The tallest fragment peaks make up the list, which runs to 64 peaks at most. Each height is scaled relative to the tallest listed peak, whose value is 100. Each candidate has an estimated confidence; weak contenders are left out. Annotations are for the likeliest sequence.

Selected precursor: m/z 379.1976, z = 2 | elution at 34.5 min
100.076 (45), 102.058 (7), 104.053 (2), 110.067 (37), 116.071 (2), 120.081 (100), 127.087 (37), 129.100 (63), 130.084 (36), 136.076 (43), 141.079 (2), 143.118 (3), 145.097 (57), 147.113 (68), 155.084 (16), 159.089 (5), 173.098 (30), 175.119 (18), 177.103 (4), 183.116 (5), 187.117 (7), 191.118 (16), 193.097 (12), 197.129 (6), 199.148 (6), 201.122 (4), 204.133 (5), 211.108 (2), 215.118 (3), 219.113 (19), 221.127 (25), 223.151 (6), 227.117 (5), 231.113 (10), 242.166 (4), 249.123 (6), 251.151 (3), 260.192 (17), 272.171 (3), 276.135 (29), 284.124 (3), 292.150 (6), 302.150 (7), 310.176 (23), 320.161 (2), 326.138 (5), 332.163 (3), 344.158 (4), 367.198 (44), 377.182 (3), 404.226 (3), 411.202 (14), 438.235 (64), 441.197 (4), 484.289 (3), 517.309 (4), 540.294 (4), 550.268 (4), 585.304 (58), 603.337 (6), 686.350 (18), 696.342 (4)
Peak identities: {"147.113": "y1", "310.176": "y2", "367.198": "y3", "438.235": "y4", "585.304": "y5", "686.350": "y6", "320.161": "b3", "130.084": "y1-NH3", "211.108": "y4-NH3(2+)", "155.084": "b2-H2O", "302.150": "b3-H2O", "145.097": "a2", "191.118": "int(FA-CO)", "219.113": "int(FA)", "221.127": "int(TF-CO)", "231.113": "int(TF-H2O)", "249.123": "int(TF)", "276.135": "int(FAG)", "377.182": "int(TFAG)", "120.081": "immonium F", "136.076": "immonium Y"}
Leading candidate: ATFAGYK (prob. 99%)
Molecular formula: C36H52N8O10 | Mass error: +0.0 ppm | Backbone bonds with an ion: 6 of 6 | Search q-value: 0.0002 | Protein's organism: Gallus gallus | Precursor neutral mass: 756.381 Da | Order taken from the database: none

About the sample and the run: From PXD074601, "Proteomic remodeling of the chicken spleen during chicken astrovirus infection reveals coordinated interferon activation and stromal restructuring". The sample comes from Gallus gallus. Experimental condition: strain: specific-pathogen-free White Leghorn; material: spleen; time: 4 days post-infection. Protein cleavage by trypsin. MS/MS acquired on Q Exactive.